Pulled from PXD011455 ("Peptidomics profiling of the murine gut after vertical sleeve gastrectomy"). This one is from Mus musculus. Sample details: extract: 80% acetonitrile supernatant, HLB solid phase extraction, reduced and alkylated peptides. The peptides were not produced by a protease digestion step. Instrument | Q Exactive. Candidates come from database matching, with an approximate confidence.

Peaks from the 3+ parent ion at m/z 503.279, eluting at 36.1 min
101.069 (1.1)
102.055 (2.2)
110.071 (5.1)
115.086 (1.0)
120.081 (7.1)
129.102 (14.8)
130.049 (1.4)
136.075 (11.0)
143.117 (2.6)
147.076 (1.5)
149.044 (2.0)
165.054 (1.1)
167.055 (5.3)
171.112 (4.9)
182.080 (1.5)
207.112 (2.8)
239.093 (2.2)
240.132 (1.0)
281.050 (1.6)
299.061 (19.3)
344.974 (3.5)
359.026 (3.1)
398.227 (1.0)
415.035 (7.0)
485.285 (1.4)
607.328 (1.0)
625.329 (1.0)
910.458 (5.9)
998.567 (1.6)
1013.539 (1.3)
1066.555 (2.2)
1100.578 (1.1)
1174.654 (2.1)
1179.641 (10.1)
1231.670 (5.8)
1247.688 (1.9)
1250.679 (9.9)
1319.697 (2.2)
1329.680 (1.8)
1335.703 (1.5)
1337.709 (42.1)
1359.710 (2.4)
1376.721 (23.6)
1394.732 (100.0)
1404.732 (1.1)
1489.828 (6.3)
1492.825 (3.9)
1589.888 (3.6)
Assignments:
182.080  y_1
625.329  y_5
910.458  y_8
1066.555  y_9
1179.641  y_10
1250.679  y_11
1337.709  y_12
1394.732  y_13
171.112  b_2
607.328  b_12^2
1319.697  y_12-18
1376.721  y_13-18
240.132  b_3-18
143.117  a_2
136.075  Y immonium
Best match: LGSALRPSTSRSLY
Confidence in the match: 99%
Molecular formula: C65H110N20O21; Theoretical neutral mass: 1506.8154 Da; Bond coverage: 9 of 13; Protein's organism: Mus musculus; Measured neutral mass: 1506.815 Da; Stretches of unproven order: P7-T9, S10-S12